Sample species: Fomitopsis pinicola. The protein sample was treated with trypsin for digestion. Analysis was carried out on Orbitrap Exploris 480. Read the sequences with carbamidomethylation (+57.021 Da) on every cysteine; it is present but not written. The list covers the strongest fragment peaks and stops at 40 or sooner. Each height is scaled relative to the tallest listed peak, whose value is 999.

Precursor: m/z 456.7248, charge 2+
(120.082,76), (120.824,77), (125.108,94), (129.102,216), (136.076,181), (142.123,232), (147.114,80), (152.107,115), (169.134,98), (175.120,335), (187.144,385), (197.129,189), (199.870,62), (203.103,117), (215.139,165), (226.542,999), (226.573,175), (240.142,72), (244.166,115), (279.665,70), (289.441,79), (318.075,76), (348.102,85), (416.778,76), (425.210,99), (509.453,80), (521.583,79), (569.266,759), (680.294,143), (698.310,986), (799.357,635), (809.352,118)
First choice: LTEGSSYR (99%)
Formula: C38H61N11O15 | Calculated monoisotopic mass: 911.4349 Da | Explained intensity: 55% | Neutral mass: 911.435 Da | Order taken from the database: G4-S5, S6-Y7
Ions assigned: immonium Y at 136.076, y1 at 175.120, a2 at 187.144, b2-H2O at 197.129, b2 at 215.139, y3 at 425.210, y5 at 569.266, y6-H2O at 680.294, y6 at 698.310, y7 at 799.357